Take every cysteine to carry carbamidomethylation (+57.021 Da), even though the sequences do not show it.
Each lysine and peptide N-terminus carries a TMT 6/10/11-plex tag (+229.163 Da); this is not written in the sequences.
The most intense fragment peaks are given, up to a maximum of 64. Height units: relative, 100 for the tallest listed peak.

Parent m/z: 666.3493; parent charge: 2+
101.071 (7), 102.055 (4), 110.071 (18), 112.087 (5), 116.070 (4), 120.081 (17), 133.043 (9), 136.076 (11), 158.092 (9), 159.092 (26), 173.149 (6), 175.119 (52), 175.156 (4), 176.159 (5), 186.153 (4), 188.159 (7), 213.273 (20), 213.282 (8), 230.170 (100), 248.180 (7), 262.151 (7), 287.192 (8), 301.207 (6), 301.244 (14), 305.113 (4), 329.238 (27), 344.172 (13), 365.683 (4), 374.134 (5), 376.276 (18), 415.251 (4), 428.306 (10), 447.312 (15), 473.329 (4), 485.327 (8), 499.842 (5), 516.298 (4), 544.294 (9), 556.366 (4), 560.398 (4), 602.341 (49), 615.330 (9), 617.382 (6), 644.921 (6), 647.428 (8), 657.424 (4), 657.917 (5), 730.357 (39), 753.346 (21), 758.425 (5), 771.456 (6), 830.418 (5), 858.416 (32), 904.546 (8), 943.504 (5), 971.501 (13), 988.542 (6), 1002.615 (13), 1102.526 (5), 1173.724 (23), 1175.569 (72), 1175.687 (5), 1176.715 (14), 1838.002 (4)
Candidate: GQEADQLWR
Estimated probability: 99%
PTMs: only the fixed ones
Elemental formula: C55[13C]4H91N16[15N]O18
Monoisotopic mass: 1330.6833 Da
Error: +0.6 ppm
Share of listed intensity explained: 46%
Bonds covered: 8 of 8
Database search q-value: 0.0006
Measured neutral mass: 1330.684 Da
Order not fixed by the main ion series: none
Matched peaks:
- intact tag, 230.170
- y1, 175.119
- y4, 602.341
- b5, 730.357
- b6, 858.416
- imm(W), 159.092
- b7, 971.501
- y2-NH3, 344.172
- b4, 615.330
- b3, 544.294
- y1-NH3, 158.092
- b1, 287.192
- imm(Q), 101.071
- imm(R-NH3), 112.087
- a6, 830.418
- a7, 943.504
- a3, 516.298
- imm(E), 102.055
- b2, 415.251

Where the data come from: The sample analysed here came from Homo sapiens. Recorded for this sample: material: esophageal biopsy; multiplexed: Barrett's esophagus, paired adjacent normal and non-Barrett's control biopsies. Digestion protease: trypsin. Instrument for these spectra: Q Exactive HF-X. Fragments with a clear isotope pattern were recalculated as singly charged ions.